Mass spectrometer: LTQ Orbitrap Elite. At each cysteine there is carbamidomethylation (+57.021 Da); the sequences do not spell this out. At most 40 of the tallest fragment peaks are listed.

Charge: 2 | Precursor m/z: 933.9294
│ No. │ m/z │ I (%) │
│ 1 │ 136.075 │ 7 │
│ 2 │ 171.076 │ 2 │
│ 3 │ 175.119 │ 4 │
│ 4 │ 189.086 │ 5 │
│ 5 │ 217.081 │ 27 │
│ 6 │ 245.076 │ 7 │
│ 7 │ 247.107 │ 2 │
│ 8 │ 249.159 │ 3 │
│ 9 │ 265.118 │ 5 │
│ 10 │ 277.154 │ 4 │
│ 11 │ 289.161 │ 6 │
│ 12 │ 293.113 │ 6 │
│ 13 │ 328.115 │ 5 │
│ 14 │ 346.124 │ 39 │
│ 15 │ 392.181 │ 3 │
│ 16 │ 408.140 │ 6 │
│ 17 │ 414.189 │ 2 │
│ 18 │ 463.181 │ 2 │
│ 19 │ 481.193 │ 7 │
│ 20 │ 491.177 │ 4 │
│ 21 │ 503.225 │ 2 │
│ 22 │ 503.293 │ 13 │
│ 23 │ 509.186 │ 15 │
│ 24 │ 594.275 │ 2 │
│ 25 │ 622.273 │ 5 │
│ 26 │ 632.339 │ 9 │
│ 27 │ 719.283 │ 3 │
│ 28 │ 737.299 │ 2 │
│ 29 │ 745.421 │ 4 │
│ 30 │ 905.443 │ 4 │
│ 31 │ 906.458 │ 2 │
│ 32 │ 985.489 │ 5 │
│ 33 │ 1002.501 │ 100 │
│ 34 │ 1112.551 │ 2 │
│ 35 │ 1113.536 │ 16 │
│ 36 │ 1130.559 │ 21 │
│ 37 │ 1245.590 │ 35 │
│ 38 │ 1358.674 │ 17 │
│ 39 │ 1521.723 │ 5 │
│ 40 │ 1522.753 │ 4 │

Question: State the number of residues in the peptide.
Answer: Peptide length = 15 residues.

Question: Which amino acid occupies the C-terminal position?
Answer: The residue is arginine (R).

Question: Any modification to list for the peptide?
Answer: Nope.

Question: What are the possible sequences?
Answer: {"TDEYLDQPCLETINR": "99%"}

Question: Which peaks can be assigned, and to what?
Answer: y(1) 175.119, y(2) 289.161, y(4) 503.293, y(5) 632.339, y(6) 745.421, y(7) 905.443, y(8) 1002.501, y(9) 1130.559, y(10) 1245.590, y(11) 1358.674, y(12) 1521.723, b(2) 217.081, b(3) 346.124, b(4) 509.186, b(5) 622.273, b(6) 737.299, y(8)-NH3 985.489, y(9)-H2O 1112.551, y(9)-NH3 1113.536, b(3)-H2O 328.115, b(4)-H2O 491.177, b(6)-H2O 719.283, a(2) 189.086, a(4) 481.193, a(5) 594.275, internal DE 245.076, internal YL-CO 249.159, internal EY-CO 265.118, internal YL 277.154, internal EY 293.113, internal YLD 392.181, internal DEY 408.140, immonium Y 136.075, y(7) iso1 906.458